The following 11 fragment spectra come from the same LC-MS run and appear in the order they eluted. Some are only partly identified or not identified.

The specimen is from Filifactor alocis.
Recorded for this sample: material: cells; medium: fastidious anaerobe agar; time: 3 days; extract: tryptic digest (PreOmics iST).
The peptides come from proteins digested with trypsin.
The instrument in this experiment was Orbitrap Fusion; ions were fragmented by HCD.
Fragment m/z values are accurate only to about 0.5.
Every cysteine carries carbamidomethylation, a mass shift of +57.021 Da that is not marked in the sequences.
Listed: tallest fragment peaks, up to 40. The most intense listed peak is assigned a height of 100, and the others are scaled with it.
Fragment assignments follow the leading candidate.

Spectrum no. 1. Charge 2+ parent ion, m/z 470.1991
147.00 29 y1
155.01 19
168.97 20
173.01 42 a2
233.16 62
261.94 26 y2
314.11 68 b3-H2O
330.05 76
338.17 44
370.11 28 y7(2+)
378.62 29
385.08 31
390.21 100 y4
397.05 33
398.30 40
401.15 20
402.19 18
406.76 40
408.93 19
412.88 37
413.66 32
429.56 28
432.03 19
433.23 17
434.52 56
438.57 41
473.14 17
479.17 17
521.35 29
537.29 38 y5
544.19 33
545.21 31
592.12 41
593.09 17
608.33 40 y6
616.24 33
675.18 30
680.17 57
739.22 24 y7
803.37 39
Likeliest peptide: EAMAM[+15.9949]GADK (fair, 65%); EAM[+15.9949]AMGADK (speculative, 30%)
The site of the modification is ambiguous.
Measured neutral mass: 938.384 Da

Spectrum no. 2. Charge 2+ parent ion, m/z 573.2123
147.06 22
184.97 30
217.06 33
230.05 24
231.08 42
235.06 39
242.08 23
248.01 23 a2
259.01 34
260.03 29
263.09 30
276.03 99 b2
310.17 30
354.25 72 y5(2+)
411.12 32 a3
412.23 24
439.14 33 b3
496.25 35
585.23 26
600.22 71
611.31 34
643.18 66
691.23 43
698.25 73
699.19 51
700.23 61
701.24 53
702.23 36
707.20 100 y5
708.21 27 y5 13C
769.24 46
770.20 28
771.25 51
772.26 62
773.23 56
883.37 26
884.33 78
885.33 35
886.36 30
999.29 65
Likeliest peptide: CDYPQM[+15.9949]CR (good, 90%)
Elemental formula: C44H68N14O16S3; Mass error: +0.1 ppm; Bonds covered: 2 of 7; Measured neutral mass: 1144.410 Da

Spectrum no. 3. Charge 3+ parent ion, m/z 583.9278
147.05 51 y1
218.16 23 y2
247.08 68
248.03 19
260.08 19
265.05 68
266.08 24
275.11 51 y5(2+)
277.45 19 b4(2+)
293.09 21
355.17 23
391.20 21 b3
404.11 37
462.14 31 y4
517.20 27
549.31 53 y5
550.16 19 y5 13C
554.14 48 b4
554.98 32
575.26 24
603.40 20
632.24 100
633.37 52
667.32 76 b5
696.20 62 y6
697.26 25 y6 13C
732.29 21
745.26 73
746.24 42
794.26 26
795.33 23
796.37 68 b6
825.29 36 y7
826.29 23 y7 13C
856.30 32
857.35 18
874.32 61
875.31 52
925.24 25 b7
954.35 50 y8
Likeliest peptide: RM[+15.9949]SYLEEEFSDEAK (firm, 99%)
Elemental formula: C74H112N18O29S; Mass error: +3.0 ppm; Bonds covered: 10 of 13; Measured neutral mass: 1748.762 Da

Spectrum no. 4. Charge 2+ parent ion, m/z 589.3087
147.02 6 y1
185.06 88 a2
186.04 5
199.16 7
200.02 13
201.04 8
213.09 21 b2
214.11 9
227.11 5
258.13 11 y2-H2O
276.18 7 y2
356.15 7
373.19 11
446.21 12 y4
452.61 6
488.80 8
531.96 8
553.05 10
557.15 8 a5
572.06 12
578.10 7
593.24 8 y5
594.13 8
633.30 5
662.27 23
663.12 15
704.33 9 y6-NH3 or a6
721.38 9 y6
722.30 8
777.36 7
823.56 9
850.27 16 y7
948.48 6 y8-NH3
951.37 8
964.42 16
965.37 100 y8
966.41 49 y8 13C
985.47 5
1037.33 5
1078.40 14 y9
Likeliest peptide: VIDEQFGIEK (firm, 99%)
Elemental formula: C53H84N12O18; Mass error: +0.2 ppm; Bonds covered: 8 of 9; Measured neutral mass: 1176.603 Da

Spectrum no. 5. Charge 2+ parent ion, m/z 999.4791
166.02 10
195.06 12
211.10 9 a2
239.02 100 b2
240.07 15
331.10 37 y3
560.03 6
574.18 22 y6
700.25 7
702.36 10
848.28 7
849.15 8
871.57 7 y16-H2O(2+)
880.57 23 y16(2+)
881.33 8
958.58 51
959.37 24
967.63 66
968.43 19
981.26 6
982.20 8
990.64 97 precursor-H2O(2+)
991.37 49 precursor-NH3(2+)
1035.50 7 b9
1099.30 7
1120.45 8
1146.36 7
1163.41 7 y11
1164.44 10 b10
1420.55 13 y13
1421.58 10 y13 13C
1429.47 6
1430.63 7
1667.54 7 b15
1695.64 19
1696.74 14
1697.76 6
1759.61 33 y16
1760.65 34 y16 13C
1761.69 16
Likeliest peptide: HTPEIEQSIEM[+15.9949]IGGEPSK (good, 90%)
Elemental formula: C84H136N22O32S; Mass error: +1.2 ppm; Bonds covered: 7 of 17; Measured neutral mass: 1996.944 Da

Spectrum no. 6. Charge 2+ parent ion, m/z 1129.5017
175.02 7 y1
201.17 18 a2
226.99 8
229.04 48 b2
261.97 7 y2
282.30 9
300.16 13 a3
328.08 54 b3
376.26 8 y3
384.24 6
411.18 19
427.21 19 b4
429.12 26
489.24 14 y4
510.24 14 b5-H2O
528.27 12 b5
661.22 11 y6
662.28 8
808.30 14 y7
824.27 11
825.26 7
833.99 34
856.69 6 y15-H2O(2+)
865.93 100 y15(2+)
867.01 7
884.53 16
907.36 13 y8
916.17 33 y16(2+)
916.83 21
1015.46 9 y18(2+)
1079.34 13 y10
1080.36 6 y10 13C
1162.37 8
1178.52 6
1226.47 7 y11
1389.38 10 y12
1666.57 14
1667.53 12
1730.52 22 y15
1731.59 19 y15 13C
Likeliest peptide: VEVVTPEDYM[+15.9949]GDVM[+15.9949]GDLNSR (firm, 99%)
Elemental formula: C93H148N24O37S2; Mass error: +0.4 ppm; Bonds covered: 14 of 19; Measured neutral mass: 2256.989 Da

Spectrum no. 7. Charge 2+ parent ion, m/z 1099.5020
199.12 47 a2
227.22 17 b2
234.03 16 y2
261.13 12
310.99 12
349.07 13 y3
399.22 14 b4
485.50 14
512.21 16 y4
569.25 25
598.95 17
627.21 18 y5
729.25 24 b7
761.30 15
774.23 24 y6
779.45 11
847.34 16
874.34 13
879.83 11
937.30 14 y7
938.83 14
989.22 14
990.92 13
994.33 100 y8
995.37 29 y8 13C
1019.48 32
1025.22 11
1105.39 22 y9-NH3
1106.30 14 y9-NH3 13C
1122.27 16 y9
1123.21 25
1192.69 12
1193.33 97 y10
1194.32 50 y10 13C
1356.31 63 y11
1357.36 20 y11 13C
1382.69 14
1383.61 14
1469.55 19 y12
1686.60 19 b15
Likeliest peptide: IIGDNTDLYAQGYFDYDSK (firm, 99%)
Elemental formula: C99H140N22O35; Mass error: +2.0 ppm; Bonds covered: 13 of 18; Measured neutral mass: 2196.989 Da

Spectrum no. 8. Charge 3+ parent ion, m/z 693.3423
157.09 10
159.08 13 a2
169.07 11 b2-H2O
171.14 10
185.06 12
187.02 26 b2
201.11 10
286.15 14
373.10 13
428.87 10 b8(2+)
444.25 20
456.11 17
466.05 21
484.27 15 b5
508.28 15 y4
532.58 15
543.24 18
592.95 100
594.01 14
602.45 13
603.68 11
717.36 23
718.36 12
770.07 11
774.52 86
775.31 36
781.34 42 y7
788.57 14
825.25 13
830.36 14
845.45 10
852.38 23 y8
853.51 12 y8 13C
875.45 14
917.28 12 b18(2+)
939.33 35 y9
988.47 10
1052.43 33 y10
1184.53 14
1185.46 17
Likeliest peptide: EGTPVPFQAVLSADSADM[+15.9949]VK (good, 90%)
Elemental formula: C90H144N22O32S; Mass error: +0.6 ppm; Bonds covered: 9 of 19; Measured neutral mass: 2077.005 Da

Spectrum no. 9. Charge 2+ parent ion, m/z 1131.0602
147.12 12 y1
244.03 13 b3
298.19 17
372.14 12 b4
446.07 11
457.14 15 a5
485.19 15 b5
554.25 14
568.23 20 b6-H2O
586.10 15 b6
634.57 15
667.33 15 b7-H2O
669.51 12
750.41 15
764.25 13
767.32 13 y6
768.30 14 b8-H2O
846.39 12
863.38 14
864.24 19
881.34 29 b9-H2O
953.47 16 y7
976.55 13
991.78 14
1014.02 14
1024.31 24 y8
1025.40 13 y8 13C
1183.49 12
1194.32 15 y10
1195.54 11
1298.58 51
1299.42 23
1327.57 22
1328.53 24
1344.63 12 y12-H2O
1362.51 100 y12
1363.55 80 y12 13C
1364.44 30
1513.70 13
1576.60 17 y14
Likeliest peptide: GGEQLTVTLPAGIAWNETEM[+15.9949]K (firm, 99%)
Elemental formula: C98H157N25O34S; Mass error: +0.6 ppm; Bonds covered: 11 of 20; Measured neutral mass: 2260.106 Da

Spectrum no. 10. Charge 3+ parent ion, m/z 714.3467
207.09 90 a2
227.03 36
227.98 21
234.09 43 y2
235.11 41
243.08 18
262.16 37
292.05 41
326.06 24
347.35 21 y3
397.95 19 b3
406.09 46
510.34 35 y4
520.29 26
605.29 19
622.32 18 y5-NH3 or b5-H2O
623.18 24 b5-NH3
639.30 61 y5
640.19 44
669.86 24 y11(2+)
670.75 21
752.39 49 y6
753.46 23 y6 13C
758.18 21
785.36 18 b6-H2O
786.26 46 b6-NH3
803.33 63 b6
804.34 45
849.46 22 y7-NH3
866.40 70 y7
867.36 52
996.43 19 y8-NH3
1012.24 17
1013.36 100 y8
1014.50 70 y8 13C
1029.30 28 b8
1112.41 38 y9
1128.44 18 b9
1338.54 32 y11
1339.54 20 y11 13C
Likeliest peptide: SFYQNYPEVFNLEYISK (firm, 99%)
Elemental formula: C102H141N21O30; Mass error: +1.4 ppm; Bonds covered: 10 of 16; Measured neutral mass: 2140.018 Da

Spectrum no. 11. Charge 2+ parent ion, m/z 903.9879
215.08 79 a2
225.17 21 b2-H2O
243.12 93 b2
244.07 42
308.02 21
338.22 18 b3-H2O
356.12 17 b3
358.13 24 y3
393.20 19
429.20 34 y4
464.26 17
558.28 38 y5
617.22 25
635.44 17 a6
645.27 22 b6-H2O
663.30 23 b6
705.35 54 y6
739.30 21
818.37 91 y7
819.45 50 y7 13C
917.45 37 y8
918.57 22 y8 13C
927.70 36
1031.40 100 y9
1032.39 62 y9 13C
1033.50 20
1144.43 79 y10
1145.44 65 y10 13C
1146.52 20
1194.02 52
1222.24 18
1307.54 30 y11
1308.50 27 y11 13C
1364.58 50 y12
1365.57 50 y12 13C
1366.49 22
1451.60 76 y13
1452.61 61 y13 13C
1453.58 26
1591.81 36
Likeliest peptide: ELLSGYLNVLFEANPK (firm, 99%)
Elemental formula: C84H131N19O25; Mass error: +2.7 ppm; Bonds covered: 12 of 15; Measured neutral mass: 1805.961 Da